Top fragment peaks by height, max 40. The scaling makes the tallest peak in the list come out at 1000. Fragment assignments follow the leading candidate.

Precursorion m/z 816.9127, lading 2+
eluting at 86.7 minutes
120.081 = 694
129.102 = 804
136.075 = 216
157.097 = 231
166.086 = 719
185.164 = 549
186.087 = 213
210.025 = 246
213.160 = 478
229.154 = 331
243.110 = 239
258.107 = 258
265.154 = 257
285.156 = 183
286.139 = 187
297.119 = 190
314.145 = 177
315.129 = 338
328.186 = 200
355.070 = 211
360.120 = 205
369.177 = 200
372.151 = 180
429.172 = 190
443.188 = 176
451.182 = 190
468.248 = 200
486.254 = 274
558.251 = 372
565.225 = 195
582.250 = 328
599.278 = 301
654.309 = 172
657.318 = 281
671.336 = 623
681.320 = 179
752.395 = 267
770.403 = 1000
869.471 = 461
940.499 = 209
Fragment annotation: imm F = 120.08, internal GV-28 = 129.10, internal GV = 157.10, y1 = 166.09, a2 = 185.16, internal GQ = 186.09, b2 = 213.16, internal NQ = 243.11, internal QE = 258.11, y2 = 265.15, internal GQV = 285.16, internal EGV = 286.14, internal QEG-18 = 297.12, internal ANQ = 314.15, internal QEG = 315.13, b3 = 328.19, internal NQE = 372.15, internal NQEG = 429.17, internal ANQE = 443.19, b5-18 = 468.25, b5 = 486.25, b7-17 = 654.31, b7 = 671.34, b8-18 = 752.40, b8 = 770.40, b9 = 869.47
Possible sequences:
1) LVDSAGQVVANQEGVF, probability 0.99
Elemental formula: C71H113N19O25
Monoisotopic mass: 1631.8155 Da
Precursor error: -2.8 ppm
Backbone bonds with an ion: 8 of 15
Organism: Homo sapiens

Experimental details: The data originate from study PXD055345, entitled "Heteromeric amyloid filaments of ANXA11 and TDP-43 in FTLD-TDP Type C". The biological source of the sample is Homo sapiens. Conditions of this sample: material: prefrontal cortex, sarkosyl-insoluble filament extract; clinical group: FTLD-TDP type C; extract: sarkosyl-insoluble, chymotrypsin digest; fraction: 2. Proteins were proteolysed with chymotrypsin. The instrument was Q Exactive Plus, and the fragmentation method was HCD.